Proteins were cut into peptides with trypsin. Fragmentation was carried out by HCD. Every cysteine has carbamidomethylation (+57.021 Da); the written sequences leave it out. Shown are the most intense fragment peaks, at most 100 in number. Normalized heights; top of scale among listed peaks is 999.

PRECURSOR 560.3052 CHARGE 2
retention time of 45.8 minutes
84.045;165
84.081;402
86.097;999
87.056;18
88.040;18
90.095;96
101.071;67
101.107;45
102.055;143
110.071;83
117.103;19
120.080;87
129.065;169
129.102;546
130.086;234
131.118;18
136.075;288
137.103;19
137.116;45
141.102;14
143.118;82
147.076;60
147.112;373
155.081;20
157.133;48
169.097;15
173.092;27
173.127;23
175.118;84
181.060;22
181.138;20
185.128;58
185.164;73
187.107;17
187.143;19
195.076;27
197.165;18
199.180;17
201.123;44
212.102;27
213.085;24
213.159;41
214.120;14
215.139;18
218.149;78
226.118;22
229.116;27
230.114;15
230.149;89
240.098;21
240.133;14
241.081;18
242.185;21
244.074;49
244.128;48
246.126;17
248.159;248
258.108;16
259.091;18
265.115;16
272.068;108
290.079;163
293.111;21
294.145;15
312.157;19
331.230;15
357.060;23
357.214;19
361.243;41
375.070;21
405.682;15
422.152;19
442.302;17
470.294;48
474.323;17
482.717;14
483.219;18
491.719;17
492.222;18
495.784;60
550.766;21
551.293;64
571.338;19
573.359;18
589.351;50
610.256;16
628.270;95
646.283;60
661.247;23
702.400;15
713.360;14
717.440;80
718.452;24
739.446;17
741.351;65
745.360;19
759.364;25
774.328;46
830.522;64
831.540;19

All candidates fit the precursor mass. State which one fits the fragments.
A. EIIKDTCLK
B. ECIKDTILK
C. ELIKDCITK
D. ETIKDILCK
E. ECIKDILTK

E, namely ECIKDILTK.

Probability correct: 0.99
Identified fragments: 147.11 [y1], 248.16 [y2], 361.24 [y3], 474.32 [y4], 589.35 [y5], 717.44 [y6], 830.52 [y7], 495.78 [y8²⁺], 290.08 [b2], 646.28 [b5], 759.36 [b6], 129.10 [y1-H2O], 130.09 [y1-NH3], 230.15 [y2-H2O], 571.34 [y5-H2O], 272.07 [b2-H2O], 628.27 [b5-H2O], 741.35 [b6-H2O], 102.06 [a1], 187.14 [internal LT-CO], 201.12 [internal DI-CO], 215.14 [internal LT], 229.12 [internal DI], 242.19 [internal IK], 244.13 [internal KD], 357.21 [internal IKD], 470.29 [internal IKDI], 84.05 [immonium E-H2O], 84.08 [immonium K-NH3], 86.10 [immonium L/I], 88.04 [immonium D], 101.11 [immonium K]